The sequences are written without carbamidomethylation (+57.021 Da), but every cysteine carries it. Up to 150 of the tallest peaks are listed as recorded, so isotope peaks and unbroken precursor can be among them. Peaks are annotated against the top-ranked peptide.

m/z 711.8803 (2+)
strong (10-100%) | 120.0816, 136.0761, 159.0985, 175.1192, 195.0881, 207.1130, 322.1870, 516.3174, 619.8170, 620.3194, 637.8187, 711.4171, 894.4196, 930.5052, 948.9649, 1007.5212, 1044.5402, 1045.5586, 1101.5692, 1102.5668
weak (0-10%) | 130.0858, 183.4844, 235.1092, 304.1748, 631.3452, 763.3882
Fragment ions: 175.1192 y1, 195.0881 int HG, 304.1748 b3-H2O, 322.1870 b3, 516.3174 y4, 619.8170 y10^2, 620.3194 y10^2 iso1, 631.3452 y5, 930.5052 y7, 1044.5402 y8, 1101.5692 y9, 1102.5668 y9 iso1
Candidates:
* LAHGNWIDVLER, very high, 99%
Modifications: none; Elemental formula: C64H99N19O18; Calculated mass: 1421.7415 Da; Precursor error: +3.2 ppm; Intensity explained: 59%; Bonds covered: 7 of 11; Organism: Brucella abortus; Precursor neutral mass: 1421.746 Da

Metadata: Species sampled: Brucella abortus. Sample conditions: strain: 104-M; material: cells. Proteolysis was carried out with trypsin. Instrument | Q Exactive.